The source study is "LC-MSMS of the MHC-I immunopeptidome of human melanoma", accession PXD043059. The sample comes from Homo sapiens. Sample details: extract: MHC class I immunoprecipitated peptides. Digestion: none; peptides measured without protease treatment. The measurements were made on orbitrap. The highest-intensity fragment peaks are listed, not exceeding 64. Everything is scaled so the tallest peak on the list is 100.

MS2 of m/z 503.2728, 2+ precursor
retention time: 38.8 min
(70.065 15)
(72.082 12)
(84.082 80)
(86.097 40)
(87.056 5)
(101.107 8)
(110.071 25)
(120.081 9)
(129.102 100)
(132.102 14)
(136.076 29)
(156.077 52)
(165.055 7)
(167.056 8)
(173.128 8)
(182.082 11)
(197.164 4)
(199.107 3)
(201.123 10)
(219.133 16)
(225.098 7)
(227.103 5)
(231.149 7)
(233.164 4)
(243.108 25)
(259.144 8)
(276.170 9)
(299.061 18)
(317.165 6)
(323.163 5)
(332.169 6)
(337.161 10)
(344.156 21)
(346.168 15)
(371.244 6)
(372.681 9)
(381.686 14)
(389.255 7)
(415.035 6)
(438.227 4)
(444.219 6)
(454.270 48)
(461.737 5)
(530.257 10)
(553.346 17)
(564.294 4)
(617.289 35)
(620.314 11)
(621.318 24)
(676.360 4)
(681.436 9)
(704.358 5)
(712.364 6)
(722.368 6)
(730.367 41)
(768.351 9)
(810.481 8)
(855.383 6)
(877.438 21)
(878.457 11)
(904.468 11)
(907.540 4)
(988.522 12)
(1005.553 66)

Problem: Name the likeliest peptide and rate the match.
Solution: KFISSVTSH
How sure: near certain, 99%

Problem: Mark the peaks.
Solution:
- imm. V, 72.082
- imm. K-NH3, 84.082
- imm. L/I, 86.097
- a(1)+, 101.107
- imm. H, 110.071
- imm. F, 120.081
- y(1)+, 156.077
- y(2)-H2O+, 225.098
- y(2)+, 243.108
- b(2)-NH3+, 259.144
- b(2)+, 276.170
- y(3)+, 344.156
- b(3)-H2O+, 371.244
- b(3)+, 389.255
- y(5)+, 530.257
- y(6)+, 617.289
- y(7)-H2O+, 712.364
- y(7)+, 730.367
- y(8)+, 877.438

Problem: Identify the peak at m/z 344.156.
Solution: The ion y(3)+ accounts for m/z 344.156: the last 3 residues (TSH), charge 1+.

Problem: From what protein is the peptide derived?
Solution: Lysine-specific demethylase 4B (KDM4B, O94953), residues 996 to 1004.

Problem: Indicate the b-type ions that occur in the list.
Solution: b2 and b3.

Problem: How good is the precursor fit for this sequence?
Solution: The m/z calculates to 503.2718, so the error is +1.9 ppm.